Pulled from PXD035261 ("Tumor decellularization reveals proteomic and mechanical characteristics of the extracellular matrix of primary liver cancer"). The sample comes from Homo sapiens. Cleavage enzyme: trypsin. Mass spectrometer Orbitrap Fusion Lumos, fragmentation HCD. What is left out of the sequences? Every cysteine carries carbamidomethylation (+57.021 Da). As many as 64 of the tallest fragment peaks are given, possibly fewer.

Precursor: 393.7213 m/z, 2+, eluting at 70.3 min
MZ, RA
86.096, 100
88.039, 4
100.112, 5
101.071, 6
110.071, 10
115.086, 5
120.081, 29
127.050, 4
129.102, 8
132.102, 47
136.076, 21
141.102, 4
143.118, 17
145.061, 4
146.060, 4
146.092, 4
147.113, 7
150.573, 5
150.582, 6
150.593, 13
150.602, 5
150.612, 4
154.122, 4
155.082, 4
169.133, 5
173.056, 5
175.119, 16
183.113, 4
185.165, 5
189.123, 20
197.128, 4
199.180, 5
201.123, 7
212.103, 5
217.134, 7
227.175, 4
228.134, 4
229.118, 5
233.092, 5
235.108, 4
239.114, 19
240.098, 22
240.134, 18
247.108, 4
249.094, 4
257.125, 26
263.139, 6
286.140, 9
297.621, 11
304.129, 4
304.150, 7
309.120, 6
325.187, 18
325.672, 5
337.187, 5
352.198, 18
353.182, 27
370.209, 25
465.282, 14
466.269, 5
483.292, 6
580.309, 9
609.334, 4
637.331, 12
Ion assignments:
132.102,y1
189.123,y2
304.150,y3
257.125,b2
370.209,b3
483.292,b4
286.140,y3-H2O
239.114,b2-H2O
240.098,b2-NH3
352.198,b3-H2O
353.182,b3-NH3
465.282,b4-H2O
466.269,b4-NH3
580.309,b5-H2O
637.331,b6-H2O
101.071,a1
145.061,int DG-CO
173.056,int DG
199.180,int IL-CO
201.123,int LD-CO
227.175,int IL
229.118,int LD
86.096,L/I immonium
88.039,D immonium
Peptide call: QQILDGL
How sure: high, 98%
Modifications: none
Calculated mass: 785.4283 Da
Backbone bonds with an ion: 5 of 6
Source protein: Inhibin beta E chain (INHBE, P58166)
Position in protein: 49-55
Taxon: Homo sapiens
Observed mass: 785.428 Da
Specificity: one end was not made by the enzyme